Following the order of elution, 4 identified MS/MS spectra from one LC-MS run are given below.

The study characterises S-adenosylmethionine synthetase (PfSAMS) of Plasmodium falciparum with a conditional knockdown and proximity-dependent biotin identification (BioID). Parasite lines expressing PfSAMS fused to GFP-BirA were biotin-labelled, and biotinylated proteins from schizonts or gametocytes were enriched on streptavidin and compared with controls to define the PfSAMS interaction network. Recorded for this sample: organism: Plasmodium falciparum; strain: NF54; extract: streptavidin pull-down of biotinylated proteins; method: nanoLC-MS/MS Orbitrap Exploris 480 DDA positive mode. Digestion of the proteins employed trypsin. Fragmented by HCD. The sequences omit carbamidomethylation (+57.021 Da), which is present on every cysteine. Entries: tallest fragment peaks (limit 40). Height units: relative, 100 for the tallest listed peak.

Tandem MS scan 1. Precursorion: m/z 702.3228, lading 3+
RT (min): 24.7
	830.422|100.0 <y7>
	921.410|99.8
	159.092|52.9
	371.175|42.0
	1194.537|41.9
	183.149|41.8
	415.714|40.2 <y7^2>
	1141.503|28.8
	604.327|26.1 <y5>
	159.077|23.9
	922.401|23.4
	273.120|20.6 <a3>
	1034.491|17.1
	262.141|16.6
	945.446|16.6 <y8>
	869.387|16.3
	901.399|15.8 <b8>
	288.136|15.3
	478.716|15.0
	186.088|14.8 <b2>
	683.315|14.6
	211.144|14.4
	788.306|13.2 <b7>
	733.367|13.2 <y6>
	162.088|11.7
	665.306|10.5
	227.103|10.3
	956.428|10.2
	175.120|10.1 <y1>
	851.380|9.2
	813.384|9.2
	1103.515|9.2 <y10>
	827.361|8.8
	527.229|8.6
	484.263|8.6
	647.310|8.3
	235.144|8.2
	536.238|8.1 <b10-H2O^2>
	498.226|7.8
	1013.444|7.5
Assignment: NADN[Deamidated]KEDLTSADPEGQIMR, 0.85; or N[Deamidated]ADNKEDLTSADPEGQIMR, 0.05
The site of the modification is ambiguous.

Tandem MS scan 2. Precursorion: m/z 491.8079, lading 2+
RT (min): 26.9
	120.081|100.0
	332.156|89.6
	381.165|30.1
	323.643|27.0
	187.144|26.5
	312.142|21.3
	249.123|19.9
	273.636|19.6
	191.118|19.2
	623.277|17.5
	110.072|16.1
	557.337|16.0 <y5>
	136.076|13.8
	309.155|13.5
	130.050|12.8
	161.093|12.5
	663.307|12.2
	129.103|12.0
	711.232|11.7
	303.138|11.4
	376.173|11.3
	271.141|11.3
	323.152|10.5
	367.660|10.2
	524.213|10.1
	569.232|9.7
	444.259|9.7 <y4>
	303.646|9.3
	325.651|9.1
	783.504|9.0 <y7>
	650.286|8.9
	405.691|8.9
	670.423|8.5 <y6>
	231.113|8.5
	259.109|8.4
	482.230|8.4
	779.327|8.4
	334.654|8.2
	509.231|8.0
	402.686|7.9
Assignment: QALILAPTR, 0.85

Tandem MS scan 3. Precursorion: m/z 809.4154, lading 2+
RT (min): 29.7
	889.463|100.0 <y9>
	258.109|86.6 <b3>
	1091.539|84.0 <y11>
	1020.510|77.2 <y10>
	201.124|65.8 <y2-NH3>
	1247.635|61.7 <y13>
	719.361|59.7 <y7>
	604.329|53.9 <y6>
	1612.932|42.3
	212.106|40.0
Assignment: AADIGVAMGIN[Deamidated]GTEVAK, 0.90

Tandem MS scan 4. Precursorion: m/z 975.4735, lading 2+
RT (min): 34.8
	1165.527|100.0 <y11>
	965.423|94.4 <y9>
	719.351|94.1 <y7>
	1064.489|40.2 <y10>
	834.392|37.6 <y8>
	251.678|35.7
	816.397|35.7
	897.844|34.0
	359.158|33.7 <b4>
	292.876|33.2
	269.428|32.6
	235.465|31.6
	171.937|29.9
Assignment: ASEAIEALTVMN[Deamidated]GMEVAGR, 0.90